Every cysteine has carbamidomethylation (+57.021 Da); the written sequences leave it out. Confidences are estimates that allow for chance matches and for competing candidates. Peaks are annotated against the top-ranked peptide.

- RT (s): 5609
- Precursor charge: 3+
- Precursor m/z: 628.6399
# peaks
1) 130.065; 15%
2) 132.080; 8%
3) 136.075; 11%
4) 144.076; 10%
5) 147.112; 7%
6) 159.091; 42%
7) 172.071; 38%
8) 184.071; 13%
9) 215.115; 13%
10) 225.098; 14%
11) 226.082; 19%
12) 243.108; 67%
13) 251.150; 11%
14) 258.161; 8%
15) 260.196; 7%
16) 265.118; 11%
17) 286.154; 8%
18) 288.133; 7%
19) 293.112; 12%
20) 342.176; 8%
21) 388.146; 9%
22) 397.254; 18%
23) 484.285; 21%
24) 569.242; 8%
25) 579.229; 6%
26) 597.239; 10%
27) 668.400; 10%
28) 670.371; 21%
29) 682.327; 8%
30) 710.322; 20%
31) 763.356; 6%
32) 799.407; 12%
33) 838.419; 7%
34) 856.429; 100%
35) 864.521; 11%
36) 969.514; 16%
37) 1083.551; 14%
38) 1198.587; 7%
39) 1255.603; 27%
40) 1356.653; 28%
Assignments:
y1+	147.112
y2+	260.196
y3+	397.254
y4+	484.285
y5+	670.371
y6+	799.407
y7+	856.429
y8+	969.514
y9+	1083.551
y10+	1198.587
y11+	1255.603
y12+	1356.653
b2+	172.071
b3+	243.108
b4+	342.176
y7-H2O+	838.419
y13-NH3++	763.356
b3-H2O+	225.098
b3-NH3+	226.082
a2+	144.076
a3+	215.115
int HL	251.150
int VW-CO	258.161
int VW	286.154
int WT	288.133
int TGDN	388.146
imm W	159.091
Sequence: NGAVWTGDNIGEWSHLK - confident
Modified residues: none; Calculated monoisotopic mass: 1882.8962 Da; Mass error: +0.9 ppm; Cleavages seen: 15 of 16; From protein: Glucosidase II subunit alpha (MEDL_10364, A0A8S3QER1); Position in protein: 582-598; Protein's organism: Mytilus edulis; Neutral mass: 1882.898 Da

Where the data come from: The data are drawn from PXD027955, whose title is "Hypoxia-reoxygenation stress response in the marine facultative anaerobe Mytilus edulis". organism=Mytilus edulis. Sample conditions: material: digestive gland mitochondria; extract: phosphoprotein enrichment; treatment: hypoxia-reoxygenation (10 min anoxia, 15 min reoxygenation). The proteins underwent trypsin digestion. Source instrument: Q Exactive.